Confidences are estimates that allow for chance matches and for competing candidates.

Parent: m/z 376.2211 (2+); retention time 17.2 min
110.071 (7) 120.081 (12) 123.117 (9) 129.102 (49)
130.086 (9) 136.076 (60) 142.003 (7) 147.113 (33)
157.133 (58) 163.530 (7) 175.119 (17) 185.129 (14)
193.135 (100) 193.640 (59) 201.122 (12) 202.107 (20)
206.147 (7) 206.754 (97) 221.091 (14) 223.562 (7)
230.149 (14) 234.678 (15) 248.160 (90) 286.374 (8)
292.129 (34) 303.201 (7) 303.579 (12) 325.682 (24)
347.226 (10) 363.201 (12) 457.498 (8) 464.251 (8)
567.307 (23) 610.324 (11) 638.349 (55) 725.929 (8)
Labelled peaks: y1-H2O (129.102), y1-NH3 (130.086), immonium Y (136.076), y1 (147.113), a2 (157.133), b2 (185.129), y2-H2O (230.149), y2 (248.160), AGY internal (292.129), y3 (347.226), y5 (567.307), y6 (638.349)
Hits:
1. IAGYVTK, probability 98%
Monoisotopic mass: 750.4276 Da | Precursor mass error: +0.1 ppm | Share of listed intensity explained: 48% | From protein: Small ribosomal subunit protein eS17 (rps17e, Q8U0U1) | Protein's organism: Pyrococcus furiosus

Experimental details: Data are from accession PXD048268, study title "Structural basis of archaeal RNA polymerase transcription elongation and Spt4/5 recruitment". Sample organism: Pyrococcus furiosus. The protease used was trypsin. Recorded on Q Exactive HF.